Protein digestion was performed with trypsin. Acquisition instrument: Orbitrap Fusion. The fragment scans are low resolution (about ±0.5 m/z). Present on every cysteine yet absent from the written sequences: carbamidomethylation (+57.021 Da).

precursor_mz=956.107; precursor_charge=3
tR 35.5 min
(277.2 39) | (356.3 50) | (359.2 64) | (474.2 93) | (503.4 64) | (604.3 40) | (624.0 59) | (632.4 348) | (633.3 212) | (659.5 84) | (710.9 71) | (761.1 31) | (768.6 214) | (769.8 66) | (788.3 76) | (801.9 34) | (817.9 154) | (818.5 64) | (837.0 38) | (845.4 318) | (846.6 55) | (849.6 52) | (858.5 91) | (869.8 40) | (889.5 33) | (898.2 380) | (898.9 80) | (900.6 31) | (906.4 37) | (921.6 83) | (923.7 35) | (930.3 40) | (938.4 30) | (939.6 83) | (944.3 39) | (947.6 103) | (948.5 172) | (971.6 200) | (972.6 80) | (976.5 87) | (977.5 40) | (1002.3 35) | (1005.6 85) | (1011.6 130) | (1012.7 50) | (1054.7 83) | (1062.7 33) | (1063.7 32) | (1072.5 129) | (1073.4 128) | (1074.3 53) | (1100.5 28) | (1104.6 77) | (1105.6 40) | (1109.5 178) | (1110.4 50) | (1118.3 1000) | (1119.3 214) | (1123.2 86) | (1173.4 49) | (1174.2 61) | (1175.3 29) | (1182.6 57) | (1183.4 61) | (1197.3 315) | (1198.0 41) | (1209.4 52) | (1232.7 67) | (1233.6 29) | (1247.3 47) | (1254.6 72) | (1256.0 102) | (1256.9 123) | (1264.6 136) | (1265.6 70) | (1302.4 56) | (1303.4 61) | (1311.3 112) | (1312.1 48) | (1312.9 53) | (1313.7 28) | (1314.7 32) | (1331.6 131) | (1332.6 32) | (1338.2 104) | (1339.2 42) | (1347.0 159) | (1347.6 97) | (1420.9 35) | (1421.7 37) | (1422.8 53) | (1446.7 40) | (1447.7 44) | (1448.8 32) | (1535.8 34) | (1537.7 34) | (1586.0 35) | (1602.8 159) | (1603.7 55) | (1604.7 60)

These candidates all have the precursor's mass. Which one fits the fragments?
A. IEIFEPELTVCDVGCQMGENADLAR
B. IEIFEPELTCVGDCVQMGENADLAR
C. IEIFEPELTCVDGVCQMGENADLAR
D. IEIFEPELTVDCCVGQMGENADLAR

C. b and y ions matched: 27 for A, 24 for B, 29 for C and 22 for D.

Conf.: 0.99
What each peak is: 1118.3 is y20++, 898.2 is y16++, 632.4 is b5, 845.4 is y8, 1197.3 is b21++, 768.6 is y14++, 971.6 is b8, 948.5 is y17++, 1347.0 is b24++, 1602.8 is b14, 817.9 is y15++, 1264.6 is y11, 1331.6 is b11, 1011.6 is b17++, 1072.5 is b9, 1311.3 is b23++, 1256.0 is y22++, 474.2 is y4, 858.5 is b7, 976.5 is y9, 659.5 is y6, 939.6 is y17-H2O++, 1054.7 is b9-H2O, 972.6 is b8 iso1, 1254.6 is b22++, 710.9 is y13++, 1265.6 is y11 iso1, 1232.7 is b10, 503.4 is b4, 359.2 is y3, 1182.6 is y21++, 1603.7 is b14 iso1, 846.6 is y8 iso1, 356.3 is b3, 1447.7 is b12 iso1, 977.5 is y9 iso1, 1446.7 is b12, 1535.8 is y14, 801.9 is b14++, 1332.6 is b11 iso1, 1233.6 is b10 iso1